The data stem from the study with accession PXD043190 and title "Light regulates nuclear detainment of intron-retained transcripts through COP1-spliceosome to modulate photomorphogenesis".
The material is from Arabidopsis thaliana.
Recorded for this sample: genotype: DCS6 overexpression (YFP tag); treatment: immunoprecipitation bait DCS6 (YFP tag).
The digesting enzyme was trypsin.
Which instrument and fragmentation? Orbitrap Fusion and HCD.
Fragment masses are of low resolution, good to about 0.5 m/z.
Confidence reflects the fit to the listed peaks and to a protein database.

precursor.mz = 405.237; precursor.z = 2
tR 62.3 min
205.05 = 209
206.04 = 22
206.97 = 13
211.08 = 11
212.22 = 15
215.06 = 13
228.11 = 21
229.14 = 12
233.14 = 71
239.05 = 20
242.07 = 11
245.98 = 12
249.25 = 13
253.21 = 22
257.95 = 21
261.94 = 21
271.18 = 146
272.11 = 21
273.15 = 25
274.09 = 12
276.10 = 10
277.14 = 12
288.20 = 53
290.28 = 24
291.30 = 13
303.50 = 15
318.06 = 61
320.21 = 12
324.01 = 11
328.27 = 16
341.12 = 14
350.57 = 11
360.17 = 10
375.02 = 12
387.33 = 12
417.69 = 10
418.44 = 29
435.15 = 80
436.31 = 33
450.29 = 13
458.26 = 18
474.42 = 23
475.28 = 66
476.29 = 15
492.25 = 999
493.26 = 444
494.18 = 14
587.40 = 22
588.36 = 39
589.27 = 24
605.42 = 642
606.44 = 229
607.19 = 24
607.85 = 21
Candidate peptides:
#1 GFIGFLR	98%
Modified residues: none
Calculated mass: 808.4596 Da
Explained intensity: 80%
Measured neutral mass: 808.459 Da
Fragment assignments: 288.20 -> y2+, 435.15 -> y3+, 492.25 -> y4+, 605.42 -> y5+, 205.05 -> b2+, 318.06 -> b3+, 271.18 -> y2-NH3+, 475.28 -> y4-NH3+, 588.36 -> y5-NH3+, 290.28 -> a3+, 476.29 -> y4-NH3+ isotope, 493.26 -> y4+ isotope, 606.44 -> y5+ isotope